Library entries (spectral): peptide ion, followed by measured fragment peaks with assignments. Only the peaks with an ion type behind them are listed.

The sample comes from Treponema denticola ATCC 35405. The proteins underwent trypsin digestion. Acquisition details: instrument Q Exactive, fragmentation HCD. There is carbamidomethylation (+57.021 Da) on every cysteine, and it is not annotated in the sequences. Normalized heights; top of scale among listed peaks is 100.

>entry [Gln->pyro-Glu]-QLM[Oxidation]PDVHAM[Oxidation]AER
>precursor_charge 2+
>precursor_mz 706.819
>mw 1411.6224
977.481   100 y9-CH4SO
372.159   87 b3
666.333   86 y6-CH4SO
175.119   69 y1
529.274   58 y5-CH4SO
765.401   44 y7-CH4SO
489.245   43 y9-CH4SO++
593.273   31 y5
730.328   31 y6
521.243   30 y9++
458.236   30 y4-CH4SO
308.160   27 b3-CH4SO
1041.479   26 y9
333.669   24 y6-CH4SO++
415.204   23 y7++
383.204   23 y7-CH4SO++
365.669   22 y6++
880.430   21 y8-CH4SO
520.243   21 b5-CH4SO
197.129   20 a2
674.822   16 parent-CH4SO++
312.155   15 internal PDV
375.199   14 y3
829.397   13 y7
756.364   12 b7-CH4SO
522.234   12 y4
158.092   10 y1-NH3
225.123   10 b2
207.111   10 b2-H2O
449.214   8 internal PDVH
304.162   7 y2
472.718   7 y8++
944.428   7 y8
512.240   6 y9-H2O++
827.407   6 b8-CH4SO
P(correct): 0.99

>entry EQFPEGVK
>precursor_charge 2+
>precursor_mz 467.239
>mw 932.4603
120.081   100 imm F
129.102   81 y1-H2O
529.299   62 y5
147.113   50 y1
240.098   41 b2-H2O
130.086   39 y1-NH3
303.203   34 y3
284.124   34 internal PEG
676.366   19 y6
383.192   18 internal PEGV
432.247   14 y4
265.153   9 y5++
258.108   9 b2
414.236   9 y4-H2O
241.081   7 b2-NH3
246.182   5 y2
431.195   5 internal FPEG
P(correct): 0.99

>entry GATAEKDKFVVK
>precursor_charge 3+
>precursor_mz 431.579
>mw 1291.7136
129.102   100 y1-H2O
147.113   57 y1
130.086   56 y1-NH3
246.181   27 y2
129.066   23 b2
120.081   23 imm F
735.442   12 y6
487.787   11 y8-H2O++
492.320   10 y4
582.838   9 y10++
863.537   9 y7
532.310   9 y9++
226.119   8 internal ATA-H2O
212.102   8 b3-H2O
244.129   7 internal ATA
345.250   7 y3
717.427   5 y6-H2O
230.114   5 b3
490.267   5 internal DKFV
620.414   5 y5
496.793   5 y8++
372.226   5 internal KDK
228.171   5 y2-H2O
444.211   4 internal AEKD
391.198   4 internal DKF
992.579   4 y8
423.760   3 y7-NH3++
283.141   2 b4-H2O
519.290   2 internal KDKF
P(correct): 0.99

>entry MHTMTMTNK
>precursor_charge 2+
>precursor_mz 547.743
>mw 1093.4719
129.102   100 y1-H2O
269.107   65 b2
147.113   36 y1
130.086   32 y1-NH3
261.156   15 y2
241.113   13 a2
334.143   12 internal TMT
362.205   12 y3
370.153   10 b3
316.133   9 internal TMT-H2O
826.384   8 y7
352.143   8 b3-H2O
244.129   7 y2-NH3
584.232   6 b5-H2O
473.217   5 y8-H2O++
594.295   4 y5
493.245   4 y4
725.339   4 y6
345.177   3 y3-NH3
602.240   3 b5
482.224   2 y8++
475.238   2 y4-H2O
471.205   2 internal HTMT
809.362   2 y7-NH3
405.188   2 y7-NH3++
P(correct): 0.99